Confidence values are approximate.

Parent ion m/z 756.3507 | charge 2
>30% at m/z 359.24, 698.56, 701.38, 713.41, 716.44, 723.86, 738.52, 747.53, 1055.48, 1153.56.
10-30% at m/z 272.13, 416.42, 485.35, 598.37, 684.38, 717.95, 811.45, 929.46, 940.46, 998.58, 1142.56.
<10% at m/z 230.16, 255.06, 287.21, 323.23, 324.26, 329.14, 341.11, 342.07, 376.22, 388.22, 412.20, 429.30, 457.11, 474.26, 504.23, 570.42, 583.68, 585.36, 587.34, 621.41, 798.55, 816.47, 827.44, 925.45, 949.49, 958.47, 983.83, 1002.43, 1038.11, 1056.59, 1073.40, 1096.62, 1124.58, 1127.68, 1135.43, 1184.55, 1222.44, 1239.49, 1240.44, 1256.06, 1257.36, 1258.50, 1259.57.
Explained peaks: y2 = 272.13 | y3 = 359.24 | y4 = 474.26 | y5 = 587.34 | y6 = 701.38 | y7 = 816.47 | y8 = 929.46 | y9 = 1096.62 | b1 = 287.21 | b2 = 416.42 | b5 = 811.45 | b6 = 925.45 | b8 = 1153.56 | b9 = 1240.44 | y6-NH3 = 684.38 | y9-H3PO4 = 998.58 | y10-H3PO4 = 1127.68 | b3-H3PO4 = 485.35 | b4-H3PO4 = 598.37 | b5-H3PO4 = 713.41 | b6-H3PO4 = 827.44 | b7-H3PO4 = 940.46 | b8-H3PO4 = 1055.48 | b8-H2O = 1135.43 | b9-H3PO4 = 1142.56 | b10-H3PO4 = 1239.49 | a2 = 388.22 | prec-H2O++ = 747.53 | b8-H3PO4 13C = 1056.59
Peptide matches:
#1 [TMT6plex]-GES[Phospho]LDNLDSPR: 99%
PTMs: a TMT 6/10/11-plex tag on the N-terminus and phosphorylation on S3; Elemental formula: C56[13C]4H100N16[15N]O26P; Calculated monoisotopic mass: 1510.6868 Da; Error: +0.1 ppm; Share of listed intensity explained: 62%; Cleavages seen: 9 of 10; Source protein: LIM domain only protein 7 (LMO7, Q8WWI1); Residues: 1508-1518

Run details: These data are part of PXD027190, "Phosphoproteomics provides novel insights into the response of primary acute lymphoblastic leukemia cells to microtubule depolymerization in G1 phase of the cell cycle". Derived from Homo sapiens. The study asks which protein expression and phosphorylation changes follow microtubule depolymerization by vincristine in G1-phase primary acute lymphoblastic leukemia cells. Elutriated G1 cells were treated with vehicle or vincristine for 12 h, with or without palbociclib pretreatment to block death induction, in biological triplicate and measured by TMT-multiplexed phosphoproteomics and total proteomics. Sample conditions: strain: ALL-5 primary acute lymphoblastic leukemia cells; material: cells (G1 phase, elutriated); health: acute lymphoblastic leukemia; medium: Iscove's Modified Dulbecco's Medium with supplements; extract: phosphopeptide enriched (TiO2 and Fe-NTA). The enzyme used for digestion was trypsin. Data were collected on Orbitrap Fusion Lumos. Fragment masses are of low resolution, good to about 0.5 m/z.